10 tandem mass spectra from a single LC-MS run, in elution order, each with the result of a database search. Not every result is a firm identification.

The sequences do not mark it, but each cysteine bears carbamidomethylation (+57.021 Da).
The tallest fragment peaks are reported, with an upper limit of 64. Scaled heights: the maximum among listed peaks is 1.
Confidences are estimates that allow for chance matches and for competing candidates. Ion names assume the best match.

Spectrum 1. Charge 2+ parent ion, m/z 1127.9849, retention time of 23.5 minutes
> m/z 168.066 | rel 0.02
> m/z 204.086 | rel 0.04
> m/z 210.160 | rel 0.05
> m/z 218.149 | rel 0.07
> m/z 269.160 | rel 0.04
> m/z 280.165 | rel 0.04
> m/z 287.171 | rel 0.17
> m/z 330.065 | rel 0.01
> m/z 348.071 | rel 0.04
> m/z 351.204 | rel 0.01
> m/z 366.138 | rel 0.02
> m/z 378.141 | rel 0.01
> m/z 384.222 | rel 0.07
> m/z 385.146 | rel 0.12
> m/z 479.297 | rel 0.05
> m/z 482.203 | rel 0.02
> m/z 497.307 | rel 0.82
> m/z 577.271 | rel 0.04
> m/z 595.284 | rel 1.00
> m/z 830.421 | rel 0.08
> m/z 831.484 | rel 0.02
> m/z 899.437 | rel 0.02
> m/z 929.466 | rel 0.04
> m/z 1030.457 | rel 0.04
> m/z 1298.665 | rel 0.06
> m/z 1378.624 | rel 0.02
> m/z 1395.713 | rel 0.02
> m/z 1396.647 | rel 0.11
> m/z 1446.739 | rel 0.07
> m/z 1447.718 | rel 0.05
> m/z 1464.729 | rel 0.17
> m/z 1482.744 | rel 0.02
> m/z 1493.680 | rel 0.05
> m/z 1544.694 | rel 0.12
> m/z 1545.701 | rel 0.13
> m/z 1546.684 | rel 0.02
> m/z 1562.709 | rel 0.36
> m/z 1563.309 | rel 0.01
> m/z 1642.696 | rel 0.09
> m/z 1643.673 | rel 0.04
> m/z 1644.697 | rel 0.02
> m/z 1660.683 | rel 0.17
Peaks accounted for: 218.149 y2, 287.171 y3-H3PO4, 378.141 internal IPS[+79.9663], 384.222 y4-H3PO4, 385.146 y3, 482.203 y4, 497.307 y5-H3PO4, 577.271 y5-H2O, 595.284 y5, 1562.709 b13-H3PO4, 1642.696 b13-H2O, 1643.673 b13-NH3, 1644.697 y13-NH3, 1660.683 b13
Hits:
  GIT[+79.9663]QNALDY[+79.9663]MKKHIPS[+79.9663]AK, probability 40%

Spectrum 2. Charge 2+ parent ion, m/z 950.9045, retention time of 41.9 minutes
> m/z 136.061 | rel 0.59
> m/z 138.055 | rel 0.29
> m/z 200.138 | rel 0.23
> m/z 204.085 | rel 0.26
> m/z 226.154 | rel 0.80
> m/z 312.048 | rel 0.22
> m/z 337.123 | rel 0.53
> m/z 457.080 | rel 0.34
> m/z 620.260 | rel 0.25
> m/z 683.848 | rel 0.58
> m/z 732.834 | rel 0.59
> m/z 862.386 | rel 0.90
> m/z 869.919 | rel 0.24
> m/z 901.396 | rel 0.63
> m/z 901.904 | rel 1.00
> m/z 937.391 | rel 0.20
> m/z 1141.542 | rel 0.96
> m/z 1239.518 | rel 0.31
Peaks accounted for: 620.260 b5, 862.386 y6
Hits:
  ITCMNPSAYQRTYS[+79.9663]K selected as M+1, probability 15%
  ITCMNPSAYQRTY[+79.9663]SK selected as M+1, probability 10%
  ITCMNPS[+79.9663]AYQRTYSK selected as M+1, probability 5%

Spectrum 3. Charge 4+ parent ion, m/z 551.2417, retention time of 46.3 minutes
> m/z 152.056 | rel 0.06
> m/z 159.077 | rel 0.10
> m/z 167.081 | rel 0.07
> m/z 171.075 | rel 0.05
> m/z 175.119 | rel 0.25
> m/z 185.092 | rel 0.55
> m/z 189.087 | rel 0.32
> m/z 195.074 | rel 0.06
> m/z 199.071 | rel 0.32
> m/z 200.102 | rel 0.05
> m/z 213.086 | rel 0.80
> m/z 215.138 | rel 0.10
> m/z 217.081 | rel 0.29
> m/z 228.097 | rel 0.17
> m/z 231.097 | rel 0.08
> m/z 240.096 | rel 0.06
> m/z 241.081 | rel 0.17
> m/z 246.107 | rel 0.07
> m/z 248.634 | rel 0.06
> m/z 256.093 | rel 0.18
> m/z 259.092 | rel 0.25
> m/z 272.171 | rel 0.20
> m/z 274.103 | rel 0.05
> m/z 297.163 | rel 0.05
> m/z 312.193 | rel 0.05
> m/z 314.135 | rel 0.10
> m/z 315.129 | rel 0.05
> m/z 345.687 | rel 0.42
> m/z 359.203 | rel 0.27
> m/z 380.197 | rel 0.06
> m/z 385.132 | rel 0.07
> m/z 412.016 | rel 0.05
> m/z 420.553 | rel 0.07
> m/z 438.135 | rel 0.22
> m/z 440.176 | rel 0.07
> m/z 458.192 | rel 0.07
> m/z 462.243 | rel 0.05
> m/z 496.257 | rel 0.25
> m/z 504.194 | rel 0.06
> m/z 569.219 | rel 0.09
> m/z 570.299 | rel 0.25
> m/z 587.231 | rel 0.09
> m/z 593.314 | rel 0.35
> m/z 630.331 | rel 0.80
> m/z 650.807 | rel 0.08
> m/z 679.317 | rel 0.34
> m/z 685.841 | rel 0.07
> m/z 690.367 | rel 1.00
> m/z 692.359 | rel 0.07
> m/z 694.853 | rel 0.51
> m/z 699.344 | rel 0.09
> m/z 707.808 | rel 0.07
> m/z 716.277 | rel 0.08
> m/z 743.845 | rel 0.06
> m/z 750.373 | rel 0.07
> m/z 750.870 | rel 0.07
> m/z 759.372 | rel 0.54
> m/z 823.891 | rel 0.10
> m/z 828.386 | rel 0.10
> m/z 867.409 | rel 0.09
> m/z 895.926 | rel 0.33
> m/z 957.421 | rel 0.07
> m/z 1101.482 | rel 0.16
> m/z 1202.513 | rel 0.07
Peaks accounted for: 159.077 internal TG, 175.119 y1, 185.092 a2, 189.087 internal DT-CO, 195.074 b2-H2O, 199.071 internal DT-H2O, 213.086 b2, 217.081 internal DT, 228.097 internal TGS-H2O, 231.097 internal EE-CO, 241.081 internal EE-H2O, 246.107 internal TGS, 248.634 y4²⁺, 256.093 internal DTG-H2O, 259.092 internal EE, 272.171 y2, 274.103 internal DTG, 297.163 y5²⁺, 314.135 b3, 345.687 y6²⁺, 359.203 y3, 380.197 y7-H3PO4²⁺, 440.176 b5-H2O, 458.192 b5, 496.257 y4, 569.219 b6-H2O, 587.231 b6, 593.314 y5, 630.331 y12-H3PO4²⁺, 650.807 y11²⁺, 679.317 y12²⁺, 690.367 y6, 694.853 y13-H3PO4²⁺, 707.808 b14-H3PO4²⁺, 716.277 b7, 743.845 y13²⁺, 759.372 y14-H3PO4²⁺, 823.891 y15-H3PO4²⁺, 867.409 y16-H3PO4²⁺, 895.926 y17-H3PO4²⁺, 1101.482 p²⁺
Hits:
  PDTGSEEEGSSRLS[+79.9663]PPHSPR, probability 90%
  PDTGSEEEGS[+79.9663]SRLSPPHSPR, probability 5%
  PDTGSEEEGSS[+79.9663]RLSPPHSPR, probability 5%
Theoretical neutral mass: 2200.9386 Da

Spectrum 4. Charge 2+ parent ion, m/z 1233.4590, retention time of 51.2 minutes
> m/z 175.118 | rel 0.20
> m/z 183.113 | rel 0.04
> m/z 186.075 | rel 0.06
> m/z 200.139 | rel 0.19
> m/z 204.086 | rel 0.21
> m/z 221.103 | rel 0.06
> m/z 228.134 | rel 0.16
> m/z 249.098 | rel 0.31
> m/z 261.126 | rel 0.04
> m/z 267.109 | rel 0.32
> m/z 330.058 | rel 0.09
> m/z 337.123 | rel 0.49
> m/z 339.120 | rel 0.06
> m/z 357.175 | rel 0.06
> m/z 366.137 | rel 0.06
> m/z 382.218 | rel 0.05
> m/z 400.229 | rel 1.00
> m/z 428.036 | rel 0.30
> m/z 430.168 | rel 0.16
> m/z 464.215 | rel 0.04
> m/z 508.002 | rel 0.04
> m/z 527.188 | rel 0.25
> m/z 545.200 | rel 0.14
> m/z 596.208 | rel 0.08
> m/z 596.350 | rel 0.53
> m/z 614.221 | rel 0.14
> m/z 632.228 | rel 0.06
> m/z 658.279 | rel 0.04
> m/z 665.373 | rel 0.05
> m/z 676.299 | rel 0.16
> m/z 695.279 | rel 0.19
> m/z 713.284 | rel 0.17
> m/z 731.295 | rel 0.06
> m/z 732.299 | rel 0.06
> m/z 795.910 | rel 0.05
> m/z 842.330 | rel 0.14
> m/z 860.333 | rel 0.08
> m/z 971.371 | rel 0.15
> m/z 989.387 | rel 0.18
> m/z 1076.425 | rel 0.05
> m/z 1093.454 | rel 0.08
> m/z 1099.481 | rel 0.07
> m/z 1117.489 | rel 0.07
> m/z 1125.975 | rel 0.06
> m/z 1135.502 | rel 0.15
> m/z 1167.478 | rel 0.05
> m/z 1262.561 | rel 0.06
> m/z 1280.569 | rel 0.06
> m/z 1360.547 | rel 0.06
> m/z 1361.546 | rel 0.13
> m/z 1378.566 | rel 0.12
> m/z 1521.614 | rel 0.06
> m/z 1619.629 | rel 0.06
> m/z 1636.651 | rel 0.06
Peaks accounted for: 175.118 y1, 249.098 b2-H2O, 267.109 b2, 382.218 y3-H2O, 400.229 y3, 430.168 b3, 527.188 b4-H2O, 545.200 b4, 596.350 y5, 614.221 b5-H2O, 632.228 b5, 665.373 y6-H3PO4, 713.284 b6-H2O, 731.295 b6, 732.299 b6 iso1, 842.330 b7-H2O, 860.333 b7, 971.371 b8-H2O, 989.387 b8, 1076.425 b9, 1093.454 y9, 1378.566 y12-H3PO4, 1636.651 y14-H3PO4
Hits:
  EHYDSVEESS[+79.9663]ESENS[+79.9663]PVPQR selected as M+1, probability 60%
  EHYDSVEES[+79.9663]SESENS[+79.9663]PVPQR selected as M+1, probability 25%
  EHYDSVEESSES[+79.9663]ENS[+79.9663]PVPQR selected as M+1, probability 10%

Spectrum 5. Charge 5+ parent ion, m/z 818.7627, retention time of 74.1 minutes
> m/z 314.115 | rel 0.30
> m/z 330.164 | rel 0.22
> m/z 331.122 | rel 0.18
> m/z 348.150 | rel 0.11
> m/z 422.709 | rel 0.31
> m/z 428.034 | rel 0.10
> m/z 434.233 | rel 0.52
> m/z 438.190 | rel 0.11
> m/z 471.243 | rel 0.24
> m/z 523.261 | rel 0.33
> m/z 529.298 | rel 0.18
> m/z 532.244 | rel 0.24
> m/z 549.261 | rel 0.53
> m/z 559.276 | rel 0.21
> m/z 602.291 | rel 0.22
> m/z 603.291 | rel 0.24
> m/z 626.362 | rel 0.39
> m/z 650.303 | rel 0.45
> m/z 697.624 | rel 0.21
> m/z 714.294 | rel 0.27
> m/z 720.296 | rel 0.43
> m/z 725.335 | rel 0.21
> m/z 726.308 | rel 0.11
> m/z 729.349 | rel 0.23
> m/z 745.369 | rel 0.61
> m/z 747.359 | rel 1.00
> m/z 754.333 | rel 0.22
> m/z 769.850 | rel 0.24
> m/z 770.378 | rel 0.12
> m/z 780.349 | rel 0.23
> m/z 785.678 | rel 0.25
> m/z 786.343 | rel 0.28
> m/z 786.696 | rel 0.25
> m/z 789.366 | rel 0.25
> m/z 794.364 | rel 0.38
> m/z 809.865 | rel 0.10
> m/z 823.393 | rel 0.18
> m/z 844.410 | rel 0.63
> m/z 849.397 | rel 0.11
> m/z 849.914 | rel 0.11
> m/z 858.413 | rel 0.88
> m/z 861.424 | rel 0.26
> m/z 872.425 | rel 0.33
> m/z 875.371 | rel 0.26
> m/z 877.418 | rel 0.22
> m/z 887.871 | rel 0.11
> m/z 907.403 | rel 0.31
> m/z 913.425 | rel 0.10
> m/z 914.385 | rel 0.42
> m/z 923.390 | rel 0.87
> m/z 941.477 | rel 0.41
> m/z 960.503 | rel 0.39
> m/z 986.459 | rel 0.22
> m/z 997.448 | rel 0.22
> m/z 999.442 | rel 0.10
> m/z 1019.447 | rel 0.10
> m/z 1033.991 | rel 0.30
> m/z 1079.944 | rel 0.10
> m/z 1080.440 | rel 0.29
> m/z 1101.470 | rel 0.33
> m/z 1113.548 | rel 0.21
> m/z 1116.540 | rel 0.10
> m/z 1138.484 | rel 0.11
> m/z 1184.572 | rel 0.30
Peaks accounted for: 422.709 y8²⁺, 434.233 y4, 532.244 internal PEPHA, 549.261 y5, 650.303 y6, 726.308 b20³⁺, 729.349 y7-H2O, 745.369 y15-H3PO4²⁺, 747.359 y7, 794.364 y15²⁺, 844.410 y8, 858.413 y17-H3PO4²⁺, 887.871 b16²⁺, 907.403 y17²⁺, 913.425 y9-H3PO4, 914.385 b17-H2O²⁺, 923.390 b17²⁺, 1079.944 b20-H2O²⁺, 1080.440 b20-NH3²⁺, 1113.548 y11-H3PO4, 1138.484 b21²⁺, 1184.572 y12-H3PO4
Hits:
  EETGHLMQAEDTSHHAAPM[+15.9949]SVPEPHAATVS[+79.9663]PPTDGTTR selected as M+1, probability 80%
  EETGHLMQAEDTSHHAAPM[+15.9949]SVPEPHAAT[+79.9663]VSPPTDGTTR selected as M+1, probability 10%

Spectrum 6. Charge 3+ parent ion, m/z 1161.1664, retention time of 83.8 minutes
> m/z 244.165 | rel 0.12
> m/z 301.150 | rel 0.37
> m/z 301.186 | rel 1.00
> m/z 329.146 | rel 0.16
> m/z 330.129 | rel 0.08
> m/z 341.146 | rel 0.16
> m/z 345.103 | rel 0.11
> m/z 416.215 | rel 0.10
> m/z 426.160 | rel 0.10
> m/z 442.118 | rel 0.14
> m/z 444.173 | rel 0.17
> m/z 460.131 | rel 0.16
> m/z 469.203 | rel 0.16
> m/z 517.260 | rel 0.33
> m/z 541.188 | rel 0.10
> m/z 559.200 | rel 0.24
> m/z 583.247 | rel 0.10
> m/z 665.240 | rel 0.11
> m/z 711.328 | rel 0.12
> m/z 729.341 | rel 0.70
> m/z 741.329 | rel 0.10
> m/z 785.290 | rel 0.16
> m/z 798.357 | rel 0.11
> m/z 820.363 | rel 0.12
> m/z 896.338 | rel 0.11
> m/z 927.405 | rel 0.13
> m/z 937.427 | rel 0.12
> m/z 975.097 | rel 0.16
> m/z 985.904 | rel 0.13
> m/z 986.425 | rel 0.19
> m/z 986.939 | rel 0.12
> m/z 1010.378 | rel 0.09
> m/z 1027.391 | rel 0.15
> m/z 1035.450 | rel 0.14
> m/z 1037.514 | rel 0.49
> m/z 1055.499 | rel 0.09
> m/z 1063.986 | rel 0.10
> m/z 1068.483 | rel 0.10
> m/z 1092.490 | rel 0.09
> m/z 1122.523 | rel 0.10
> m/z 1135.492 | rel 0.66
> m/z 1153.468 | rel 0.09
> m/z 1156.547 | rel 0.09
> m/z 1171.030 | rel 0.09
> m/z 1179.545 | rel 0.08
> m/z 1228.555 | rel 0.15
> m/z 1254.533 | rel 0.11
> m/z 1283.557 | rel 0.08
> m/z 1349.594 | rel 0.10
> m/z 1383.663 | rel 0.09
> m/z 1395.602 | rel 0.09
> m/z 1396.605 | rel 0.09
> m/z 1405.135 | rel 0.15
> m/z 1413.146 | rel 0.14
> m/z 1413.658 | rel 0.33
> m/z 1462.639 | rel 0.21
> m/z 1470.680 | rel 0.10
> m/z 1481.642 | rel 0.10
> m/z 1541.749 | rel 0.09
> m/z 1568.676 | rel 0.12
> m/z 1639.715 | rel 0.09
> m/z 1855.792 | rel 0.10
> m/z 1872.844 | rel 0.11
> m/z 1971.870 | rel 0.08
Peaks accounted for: 244.165 y2, 301.150 a4, 301.186 y3, 329.146 b4, 330.129 internal DVD, 341.146 internal PEN, 416.215 y4, 426.160 b5-H2O, 444.173 b5, 469.203 internal PENQ, 517.260 y5, 541.188 b6-H2O, 559.200 b6, 583.247 internal PENQN, 711.328 y7-H2O, 729.341 y7, 785.290 b8, 798.357 y8-H2O, 927.405 y9-H2O, 985.904 y19²⁺, 1010.378 b10-NH3, 1027.391 b10, 1035.450 y20²⁺, 1055.499 y10-H2O, 1156.547 y11-H2O, 1171.030 y23²⁺, 1283.557 y25-NH3²⁺, 1383.663 y14-H2O, 1413.146 y28-H3PO4²⁺, 1413.658 y28-H3PO4²⁺ iso1, 1470.680 y15-H2O, 1541.749 y16-H2O, 1568.676 y30-NH3²⁺, 1855.792 y18, 1872.844 y19-H3PO4
Hits:
  GGDVDDPENQNSALVDT[+79.9663]DASGGLTKESPDTN[+0.9840]GPK, probability 90%
Theoretical neutral mass: 3480.4690 Da

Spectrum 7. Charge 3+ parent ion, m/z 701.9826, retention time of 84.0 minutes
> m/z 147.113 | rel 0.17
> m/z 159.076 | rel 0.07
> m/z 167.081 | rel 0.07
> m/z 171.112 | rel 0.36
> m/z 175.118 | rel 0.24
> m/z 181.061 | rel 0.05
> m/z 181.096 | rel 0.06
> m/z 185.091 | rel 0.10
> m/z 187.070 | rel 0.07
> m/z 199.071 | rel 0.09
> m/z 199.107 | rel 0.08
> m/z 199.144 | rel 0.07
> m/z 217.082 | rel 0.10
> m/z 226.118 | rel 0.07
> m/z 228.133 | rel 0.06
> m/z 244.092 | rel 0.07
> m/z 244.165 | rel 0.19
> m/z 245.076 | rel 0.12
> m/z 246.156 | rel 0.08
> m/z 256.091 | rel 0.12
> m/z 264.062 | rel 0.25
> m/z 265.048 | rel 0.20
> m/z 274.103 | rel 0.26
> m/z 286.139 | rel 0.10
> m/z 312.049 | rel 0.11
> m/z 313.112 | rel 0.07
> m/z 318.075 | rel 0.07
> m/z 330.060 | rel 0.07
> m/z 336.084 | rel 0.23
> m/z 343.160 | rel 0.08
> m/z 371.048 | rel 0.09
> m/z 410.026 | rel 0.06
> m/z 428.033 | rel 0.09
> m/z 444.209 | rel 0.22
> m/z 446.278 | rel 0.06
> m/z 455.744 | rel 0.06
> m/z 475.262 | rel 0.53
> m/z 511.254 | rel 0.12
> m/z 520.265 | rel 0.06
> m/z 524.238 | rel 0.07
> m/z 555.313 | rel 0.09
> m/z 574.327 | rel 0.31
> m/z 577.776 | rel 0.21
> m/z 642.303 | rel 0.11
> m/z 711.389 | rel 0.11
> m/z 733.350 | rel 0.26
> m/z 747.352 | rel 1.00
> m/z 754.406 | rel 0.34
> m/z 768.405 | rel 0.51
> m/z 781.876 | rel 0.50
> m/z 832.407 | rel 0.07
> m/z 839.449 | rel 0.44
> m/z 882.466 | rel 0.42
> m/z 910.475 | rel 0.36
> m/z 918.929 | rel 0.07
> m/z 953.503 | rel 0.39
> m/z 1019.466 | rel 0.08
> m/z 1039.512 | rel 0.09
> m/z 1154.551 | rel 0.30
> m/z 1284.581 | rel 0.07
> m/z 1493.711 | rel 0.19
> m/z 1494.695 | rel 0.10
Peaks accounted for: 171.112 b2, 175.118 y1, 181.096 internal TP-H2O, 199.071 internal DT-H2O, 199.107 internal TP, 217.082 internal DT, 228.133 b3, 245.076 internal ED, 246.156 y2, 256.091 internal GDT-H2O, 274.103 internal GDT, 286.139 internal IGD, 343.160 b4, 444.209 b5, 455.744 y9²⁺, 475.262 y4, 511.254 y10-H2O²⁺, 520.265 y10²⁺, 574.327 y5, 577.776 y11²⁺, 642.303 y12²⁺, 711.389 y6, 733.350 y14-H3PO4²⁺, 768.405 y7, 781.876 y15-H3PO4²⁺, 832.407 y16-H3PO4²⁺, 839.449 y8, 910.475 y9, 1039.512 y10, 1154.551 y11
Hits:
  GIGDTPS[+79.9663]LEDEAAGHVTQAR, probability 99%
Theoretical neutral mass: 2102.9270 Da

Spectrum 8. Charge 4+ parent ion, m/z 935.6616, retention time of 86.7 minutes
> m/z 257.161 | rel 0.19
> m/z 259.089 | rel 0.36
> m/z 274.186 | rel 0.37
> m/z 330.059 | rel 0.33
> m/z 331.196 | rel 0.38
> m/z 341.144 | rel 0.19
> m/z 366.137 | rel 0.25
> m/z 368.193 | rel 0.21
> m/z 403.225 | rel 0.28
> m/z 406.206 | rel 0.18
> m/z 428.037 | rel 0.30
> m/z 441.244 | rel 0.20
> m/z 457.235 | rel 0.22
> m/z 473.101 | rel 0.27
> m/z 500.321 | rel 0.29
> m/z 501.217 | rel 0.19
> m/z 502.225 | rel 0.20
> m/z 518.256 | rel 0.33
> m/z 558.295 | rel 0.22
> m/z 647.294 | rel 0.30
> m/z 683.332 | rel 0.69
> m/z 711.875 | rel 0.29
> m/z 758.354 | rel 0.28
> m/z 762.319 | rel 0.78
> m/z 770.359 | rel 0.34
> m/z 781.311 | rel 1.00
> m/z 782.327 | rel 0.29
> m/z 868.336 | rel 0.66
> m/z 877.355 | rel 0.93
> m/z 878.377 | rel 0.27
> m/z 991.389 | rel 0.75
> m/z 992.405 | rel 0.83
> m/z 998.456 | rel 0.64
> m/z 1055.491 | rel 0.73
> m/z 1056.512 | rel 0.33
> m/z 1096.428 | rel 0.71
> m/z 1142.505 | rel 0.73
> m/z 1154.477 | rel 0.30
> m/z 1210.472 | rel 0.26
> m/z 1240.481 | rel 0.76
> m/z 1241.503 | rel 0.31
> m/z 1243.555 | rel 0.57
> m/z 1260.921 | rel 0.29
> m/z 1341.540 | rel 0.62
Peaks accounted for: 331.196 y3, 368.193 b4-H2O, 457.235 y5-H3PO4, 683.332 y7-H3PO4, 770.359 y8-H3PO4, 781.311 y7, 868.336 y8, 992.405 y19-NH3²⁺, 998.456 y10-H3PO4, 1055.491 y11-H3PO4, 1096.428 y10, 1142.505 y12-H3PO4, 1240.481 y12, 1243.555 y13-H3PO4, 1341.540 y13
Hits:
  GLSQMTTSADTDVDTSKDKTESVTSGPMSPEGS[+79.9663]PSK selected as M+1, probability 60%

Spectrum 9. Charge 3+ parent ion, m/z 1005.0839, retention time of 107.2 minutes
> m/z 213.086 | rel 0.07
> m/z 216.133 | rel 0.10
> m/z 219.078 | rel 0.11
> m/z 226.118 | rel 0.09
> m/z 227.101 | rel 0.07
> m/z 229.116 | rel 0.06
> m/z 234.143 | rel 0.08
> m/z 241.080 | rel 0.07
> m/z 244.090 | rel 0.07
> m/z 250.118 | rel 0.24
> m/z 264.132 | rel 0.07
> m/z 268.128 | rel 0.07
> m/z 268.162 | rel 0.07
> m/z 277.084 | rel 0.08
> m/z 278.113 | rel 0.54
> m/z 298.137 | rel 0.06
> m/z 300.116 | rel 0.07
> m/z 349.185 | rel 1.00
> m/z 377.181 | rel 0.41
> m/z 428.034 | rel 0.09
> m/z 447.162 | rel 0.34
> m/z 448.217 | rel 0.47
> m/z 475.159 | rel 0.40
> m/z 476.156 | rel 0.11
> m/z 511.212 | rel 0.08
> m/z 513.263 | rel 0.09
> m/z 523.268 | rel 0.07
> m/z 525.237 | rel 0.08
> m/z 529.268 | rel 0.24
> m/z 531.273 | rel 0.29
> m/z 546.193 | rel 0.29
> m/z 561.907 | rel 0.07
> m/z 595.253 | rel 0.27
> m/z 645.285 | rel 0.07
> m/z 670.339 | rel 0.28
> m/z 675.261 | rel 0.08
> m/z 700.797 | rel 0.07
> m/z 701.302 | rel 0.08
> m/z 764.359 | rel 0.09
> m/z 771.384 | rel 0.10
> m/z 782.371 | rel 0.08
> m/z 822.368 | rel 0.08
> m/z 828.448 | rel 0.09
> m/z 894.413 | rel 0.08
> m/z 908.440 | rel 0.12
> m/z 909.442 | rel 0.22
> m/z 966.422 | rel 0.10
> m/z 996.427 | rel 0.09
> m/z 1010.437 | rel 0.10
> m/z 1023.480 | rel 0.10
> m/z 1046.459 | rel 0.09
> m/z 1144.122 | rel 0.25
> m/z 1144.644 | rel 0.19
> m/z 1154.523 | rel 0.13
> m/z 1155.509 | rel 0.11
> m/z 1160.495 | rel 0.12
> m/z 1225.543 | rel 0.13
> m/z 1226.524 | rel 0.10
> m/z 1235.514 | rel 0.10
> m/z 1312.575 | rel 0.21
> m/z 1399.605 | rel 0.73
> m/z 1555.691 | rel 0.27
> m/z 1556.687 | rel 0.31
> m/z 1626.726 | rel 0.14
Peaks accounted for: 216.133 y2-H2O, 234.143 y2, 268.162 internal PVA, 475.159 b4-NH3, 523.268 y5, 546.193 b5-NH3, 670.339 y6, 771.384 y7, 908.440 y8, 966.422 y19²⁺, 1160.495 y23²⁺, 1225.543 y11, 1312.575 y12, 1399.605 y13, 1555.691 y15, 1556.687 y15 iso1, 1626.726 y16
Hits:
  QS[+79.9663]PVAMETASTGM[+15.9949]AGVSSAMDHTFSTTSK, probability 99%
Theoretical neutral mass: 3012.2552 Da

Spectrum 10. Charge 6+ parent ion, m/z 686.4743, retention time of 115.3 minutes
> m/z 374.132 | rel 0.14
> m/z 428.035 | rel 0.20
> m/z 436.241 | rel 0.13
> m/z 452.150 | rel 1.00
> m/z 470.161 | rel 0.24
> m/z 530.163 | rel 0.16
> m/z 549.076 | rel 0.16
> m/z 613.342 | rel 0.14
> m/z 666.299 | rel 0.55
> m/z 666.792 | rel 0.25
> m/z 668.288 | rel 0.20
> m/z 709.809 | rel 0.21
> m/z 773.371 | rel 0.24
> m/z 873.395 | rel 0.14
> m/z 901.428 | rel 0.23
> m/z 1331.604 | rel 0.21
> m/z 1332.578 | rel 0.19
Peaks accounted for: 666.299 y12²⁺, 709.809 y13²⁺, 773.371 y7, 901.428 y8, 1331.604 y12
Hits:
  QS[+79.9663]PDHPTVGAGVLHITEN[+0.9840]GPTEVDYSPSDMQDSSLSHK, probability 25%
  QS[+79.9663]PDHPTVGAGVLHITENGPTEVDYSPSDMQDSSLSHK selected as M+1, probability 15%

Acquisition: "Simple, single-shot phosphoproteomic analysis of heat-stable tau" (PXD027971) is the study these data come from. Species listed for the study: Macaca mulatta and Rattus norvegicus. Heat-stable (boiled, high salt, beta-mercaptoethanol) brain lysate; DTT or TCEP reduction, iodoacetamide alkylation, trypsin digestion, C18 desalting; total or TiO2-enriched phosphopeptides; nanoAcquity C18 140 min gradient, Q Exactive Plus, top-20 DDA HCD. enzyme=trypsin.